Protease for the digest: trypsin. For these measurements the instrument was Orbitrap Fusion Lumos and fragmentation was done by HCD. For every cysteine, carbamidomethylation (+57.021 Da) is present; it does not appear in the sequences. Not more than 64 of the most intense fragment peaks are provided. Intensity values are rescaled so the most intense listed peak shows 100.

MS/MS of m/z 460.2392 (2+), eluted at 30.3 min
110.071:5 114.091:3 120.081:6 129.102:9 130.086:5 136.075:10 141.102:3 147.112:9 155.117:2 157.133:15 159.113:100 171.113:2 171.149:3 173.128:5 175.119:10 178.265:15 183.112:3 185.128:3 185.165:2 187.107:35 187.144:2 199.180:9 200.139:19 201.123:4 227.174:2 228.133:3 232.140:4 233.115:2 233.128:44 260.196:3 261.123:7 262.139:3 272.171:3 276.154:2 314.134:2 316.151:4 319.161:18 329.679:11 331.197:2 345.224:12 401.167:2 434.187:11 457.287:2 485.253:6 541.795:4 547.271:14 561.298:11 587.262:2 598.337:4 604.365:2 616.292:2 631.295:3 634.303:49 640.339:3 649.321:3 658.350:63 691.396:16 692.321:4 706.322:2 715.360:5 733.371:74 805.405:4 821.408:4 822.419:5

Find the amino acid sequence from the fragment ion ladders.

The precursor has m/z 460.2392 and charge 2+, which gives a neutral mass of 918.464 Da.

y ladder as read from the C-terminus, with water plus a proton (19.018) as the base:
y1 147.112: +128.094 = K
y2 262.139: +115.027 = D
y3 319.161: +57.022 = G
y4 434.187: +115.026 = D
y5 547.271: +113.084 = L/I
y6 634.303: +87.032 = S
y7 733.371: +99.068 = V
From the final y ion to the full peptide (MH+): 186.10 = a gap that could be S + V

Reading, N- to C-terminus: {186.10}VSLDGDK (unresolved stretches are given as masses). L is written for L/I.

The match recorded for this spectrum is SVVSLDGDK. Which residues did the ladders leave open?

- SV: calculated 186.100, observed 186.10
Whole peptide: calculated 918.466 Da, measured 918.464.

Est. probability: 99%
Ions assigned: 129.10 [y1-H2O+]; 130.09 [y1-NH3+]; 147.11 [y1+]; 159.11 [a2+]; 173.13 [SL-CO internal]; 183.11 [SL-H2O internal]; 187.11 [b2+]; 201.12 [SL internal]; 262.14 [y2+]; 316.15 [SLD internal]; 319.16 [y3+]; 401.17 [LDGD internal]; 434.19 [y4+]; 547.27 [y5+]; 616.29 [y6-H2O+]; 634.30 [y6+]; 715.36 [y7-H2O+]; 733.37 [y7+]